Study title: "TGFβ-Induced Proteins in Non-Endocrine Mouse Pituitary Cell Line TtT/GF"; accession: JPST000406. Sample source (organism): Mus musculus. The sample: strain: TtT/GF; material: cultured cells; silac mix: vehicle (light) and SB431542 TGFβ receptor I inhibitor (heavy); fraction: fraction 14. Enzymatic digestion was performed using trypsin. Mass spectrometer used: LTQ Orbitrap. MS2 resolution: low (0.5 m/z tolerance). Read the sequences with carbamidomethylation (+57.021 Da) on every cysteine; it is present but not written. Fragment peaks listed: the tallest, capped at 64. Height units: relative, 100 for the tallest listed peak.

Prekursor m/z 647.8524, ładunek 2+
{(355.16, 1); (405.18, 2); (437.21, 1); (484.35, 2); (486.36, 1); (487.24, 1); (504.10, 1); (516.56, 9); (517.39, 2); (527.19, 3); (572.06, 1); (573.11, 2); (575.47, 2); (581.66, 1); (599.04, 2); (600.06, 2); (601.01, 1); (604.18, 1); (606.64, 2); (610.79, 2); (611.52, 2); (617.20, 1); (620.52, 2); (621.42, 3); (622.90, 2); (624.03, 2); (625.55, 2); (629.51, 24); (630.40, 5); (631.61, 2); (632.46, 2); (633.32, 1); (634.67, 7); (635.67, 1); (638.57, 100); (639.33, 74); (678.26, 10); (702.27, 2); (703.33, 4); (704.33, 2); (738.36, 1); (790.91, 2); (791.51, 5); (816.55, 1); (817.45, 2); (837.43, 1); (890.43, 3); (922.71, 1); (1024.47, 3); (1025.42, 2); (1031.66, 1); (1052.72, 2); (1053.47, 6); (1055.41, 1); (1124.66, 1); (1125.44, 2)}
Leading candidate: QLYVLGHEAMK(+6)
Match confidence: high
PTMs: a heavy SILAC label on K11
Formula: C52[13C]6H93N15O16S
Calculated mass: 1293.6847 Da
Precursor error: +4.3 ppm
Backbone bonds with an ion: 6 of 10
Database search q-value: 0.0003
Neutral mass: 1293.690 Da
Residues whose order the peaks leave open: Q1-L2, E8-K11
Identified fragments: 484.35 [y4], 621.42 [y5], 678.26 [y6], 791.51 [y7], 890.43 [y8], 1053.47 [y9], 527.19 [y9++], 405.18 [b3], 638.57 [precursor-H2O++]